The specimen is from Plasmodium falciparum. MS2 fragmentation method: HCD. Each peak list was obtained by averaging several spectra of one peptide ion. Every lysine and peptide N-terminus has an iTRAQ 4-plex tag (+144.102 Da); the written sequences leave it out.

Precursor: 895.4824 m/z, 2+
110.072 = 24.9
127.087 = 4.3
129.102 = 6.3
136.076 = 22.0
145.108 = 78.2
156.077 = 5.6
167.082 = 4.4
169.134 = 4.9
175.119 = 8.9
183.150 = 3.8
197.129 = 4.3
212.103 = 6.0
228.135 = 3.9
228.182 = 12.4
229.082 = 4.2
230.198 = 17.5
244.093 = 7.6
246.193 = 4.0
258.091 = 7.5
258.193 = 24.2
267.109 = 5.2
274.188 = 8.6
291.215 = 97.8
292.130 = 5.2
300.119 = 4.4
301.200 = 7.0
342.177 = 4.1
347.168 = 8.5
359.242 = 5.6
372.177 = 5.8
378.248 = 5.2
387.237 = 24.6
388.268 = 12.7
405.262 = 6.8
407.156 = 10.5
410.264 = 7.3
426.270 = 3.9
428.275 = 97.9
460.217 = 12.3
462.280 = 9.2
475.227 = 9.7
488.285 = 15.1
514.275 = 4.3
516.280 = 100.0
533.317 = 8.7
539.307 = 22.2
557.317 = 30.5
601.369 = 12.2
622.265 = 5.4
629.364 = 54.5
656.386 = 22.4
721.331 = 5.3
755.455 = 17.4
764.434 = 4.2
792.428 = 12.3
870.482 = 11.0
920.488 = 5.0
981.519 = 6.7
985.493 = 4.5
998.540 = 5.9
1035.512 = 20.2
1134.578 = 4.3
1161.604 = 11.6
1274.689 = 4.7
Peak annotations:
- 516.280: b(3)
- 428.275: y(2)
- 291.215: y(1)
- 145.108: intact tag
- 629.364: b(4)
- 557.317: y(3)
- 110.072: immonium H
- 387.237: b(2)
- 258.193: b(1)
- 656.386: y(4)
- 539.307: y(3)-H2O
- 136.076: immonium Y
- 1035.512: b(7)
- 230.198: a(1)
- 755.455: y(5)
- 488.285: a(3)
- 792.428: b(5)
- 601.369: a(4)
- 1161.604: y(8)
- 870.482: y(6)
- 407.156: int(YQD)
- 274.188: y(1)-NH3
- 244.093: int(QD)
- 410.264: y(2)-H2O
- 981.519: y(7)-NH3
- 998.540: y(7)
- 372.177: int(EEL)
- 359.242: a(2)
- 292.130: int(YQ)
- 267.109: int(EH)
- 920.488: b(6)
- 1274.689: y(9)
- 1134.578: b(8)
- 764.434: a(5)
Best match: IEELYQDVVEHK
Chance of being right: 0.99
Runners-up: -
Modified residues: only the fixed ones | Molecular formula: C75[13C]6H128N18[15N]2O25 | Share of listed intensity explained: 81% | Bonds covered: 11 of 11 | Order not shown by the fragments: none